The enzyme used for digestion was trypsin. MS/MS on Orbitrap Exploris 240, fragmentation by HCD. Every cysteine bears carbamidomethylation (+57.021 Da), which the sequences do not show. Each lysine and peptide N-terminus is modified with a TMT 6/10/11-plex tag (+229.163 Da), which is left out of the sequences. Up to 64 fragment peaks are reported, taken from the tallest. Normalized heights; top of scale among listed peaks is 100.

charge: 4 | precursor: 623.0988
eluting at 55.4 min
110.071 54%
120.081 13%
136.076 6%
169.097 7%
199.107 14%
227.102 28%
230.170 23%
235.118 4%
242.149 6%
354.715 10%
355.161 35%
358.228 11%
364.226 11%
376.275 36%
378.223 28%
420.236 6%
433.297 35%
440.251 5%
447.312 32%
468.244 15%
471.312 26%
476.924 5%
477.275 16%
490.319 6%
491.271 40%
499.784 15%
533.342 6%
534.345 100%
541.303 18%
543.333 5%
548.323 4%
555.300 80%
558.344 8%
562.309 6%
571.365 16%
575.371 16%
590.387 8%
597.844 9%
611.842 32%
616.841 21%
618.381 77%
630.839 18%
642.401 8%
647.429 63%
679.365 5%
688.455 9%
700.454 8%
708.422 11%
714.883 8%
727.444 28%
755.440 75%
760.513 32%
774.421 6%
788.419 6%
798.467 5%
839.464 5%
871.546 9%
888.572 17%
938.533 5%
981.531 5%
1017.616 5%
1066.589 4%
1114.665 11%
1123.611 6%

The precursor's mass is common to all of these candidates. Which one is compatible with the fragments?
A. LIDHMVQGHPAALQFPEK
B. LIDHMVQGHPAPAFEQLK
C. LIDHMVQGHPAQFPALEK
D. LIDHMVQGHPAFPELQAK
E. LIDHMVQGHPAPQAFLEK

D (LIDHMVQGHPAFPELQAK). Matched b and y ions per candidate: 14 for A, 14 for B, 14 for C, 18 for D and 14 for E.

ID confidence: high, 99%
Identified fragments:
- 110.07: Imm-H
- 376.28: y1
- 447.31: y2
- 230.17: whole tag
- 630.84: b9(2+)
- 571.37: b3
- 575.37: y3
- 468.24: PELQ internal
- 120.08: Imm-F
- 708.42: b4
- 354.72: b4(2+)
- 688.46: y4
- 714.88: b11(2+)
- 558.34: y3-17
- 788.42: b12(2+)
- 1123.61: b8
- 420.24: b5(2+)
- 562.31: b8(2+)
- 839.46: b5
- 938.53: b6
- 476.92: b11(3+)
- 679.37: b10(2+)
- 1066.59: b7
Likely interfering peptide: QLFHPEQLITGK [z=3] - y2 433.30, b2 471.31, y3 534.35, b3 618.38, y4 647.43, b4 755.44, y5 760.51, y6 888.57, b6 981.53, y7 1017.62, y8 1114.67